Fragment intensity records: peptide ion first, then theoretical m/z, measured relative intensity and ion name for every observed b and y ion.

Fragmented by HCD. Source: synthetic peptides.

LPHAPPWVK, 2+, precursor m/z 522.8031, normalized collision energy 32
-----
147.113 24 = y1,
211.144 8 = b2,
246.181 10 = y2,
307.176 1 = b6 2+,
348.203 11 = b3,
349.205 1 = y6 2+,
400.216 3 = b7 2+,
417.735 100 = y7 2+,
419.240 10 = b4,
432.261 2 = y3,
466.261 54 = y8 2+,
516.293 1 = b5,
529.313 6 = y4,
613.346 1 = b6,
626.366 71 = y5,
697.403 31 = y6,
799.425 8 = b7,
834.462 17 = y7,
898.493 4 = b8,
931.515 3 = y8
-----

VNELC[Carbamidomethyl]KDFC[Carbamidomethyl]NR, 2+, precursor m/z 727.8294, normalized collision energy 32
-----
175.119 11 = y1,
214.119 55 = b2,
289.162 6 = y2,
343.161 74 = b3,
420.195 5 = y6 2+,
449.193 16 = y3,
456.245 10 = b4,
500.210 24 = y7 2+,
556.752 24 = y8 2+,
596.261 58 = y4,
616.276 3 = b5,
621.274 25 = y9 2+,
640.774 1 = b10 2+,
678.295 57 = y10 2+,
711.288 70 = y5,
744.371 1 = b6,
839.383 52 = y6,
859.398 9 = b7,
999.414 100 = y7,
1112.498 36 = y8,
1166.497 1 = b9,
1241.540 19 = y9,
1355.583 5 = y10
-----

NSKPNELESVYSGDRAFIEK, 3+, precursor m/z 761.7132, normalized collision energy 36
-----
147.113 72 = y1,
202.082 23 = b2,
276.155 23 = y2,
670.315 26 = b6,
763.446 14 = y6,
783.400 21 = b7,
807.412 22 = y14 2+,
935.495 22 = y8,
977.481 32 = y17 2+,
999.474 18 = b9,
1022.527 58 = y9,
1185.590 100 = y10,
1284.658 23 = y11,
1371.690 39 = y12,
1500.733 29 = y13
-----